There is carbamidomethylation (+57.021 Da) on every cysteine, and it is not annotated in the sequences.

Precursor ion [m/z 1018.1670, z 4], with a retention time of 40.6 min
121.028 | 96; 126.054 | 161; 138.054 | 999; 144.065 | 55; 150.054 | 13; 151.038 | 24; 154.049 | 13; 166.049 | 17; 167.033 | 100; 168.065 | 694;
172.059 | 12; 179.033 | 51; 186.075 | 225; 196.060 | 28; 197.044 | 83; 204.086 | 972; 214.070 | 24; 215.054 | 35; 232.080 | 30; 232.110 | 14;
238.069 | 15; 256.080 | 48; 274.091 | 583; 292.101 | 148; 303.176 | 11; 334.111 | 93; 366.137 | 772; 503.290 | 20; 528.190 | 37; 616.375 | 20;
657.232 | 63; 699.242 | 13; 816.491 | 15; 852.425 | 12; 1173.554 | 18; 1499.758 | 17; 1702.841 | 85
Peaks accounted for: 303.176 is y2 +QR | 503.290 is y4 +TV | 616.375 is y5 +L | 816.491 is y7 +SI | 232.110 is a2 | 138.054 is ox HexNAc fragment | 144.065 is ox HexNAc fragment | 168.065 is ox HexNAc-2H2O | 186.075 is ox HexNAc-H2O | 204.086 is ox HexNAc | 274.091 is ox NeuAc-H2O | 292.101 is ox NeuAc | 366.137 is ox HexHexNAc | 528.190 is ox Hex2HexNAc | 657.232 is ox HexHexNAcNeuAc | 1499.758 is Y0 | 1702.841 is Y1
Shortlist:
- CVYN[Glycan:HexNAc5Hex6NeuAc2]FSILTVQR 0.90
Modifications: an N-glycan of composition HexNAc5Hex6NeuAc2 on N4
Precursor mass error: -6.4 ppm
Bonds covered: 4 of 11
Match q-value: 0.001
From protein: Lipocalin/cytosolic fatty-acid binding domain-containing protein (LOC100050100, A0A9L0RPN5)
Location: 90-101
Taxon: Equus caballus
Precursor neutral mass: 4068.639 Da

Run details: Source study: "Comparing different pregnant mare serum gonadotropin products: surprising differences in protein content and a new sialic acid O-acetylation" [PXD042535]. Sample organism: Equus caballus. The study compares the protein composition and the site-specific N-glycosylation of four commercial pregnant mare serum gonadotropin (equine chorionic gonadotropin) products by proteomics. Each product is one run, analysed for protein identification and glycopeptides. Sample details: material: pregnant mare serum gonadotropin product; product: company B. Enzyme: trypsin. The mass spectrometer was Q Exactive.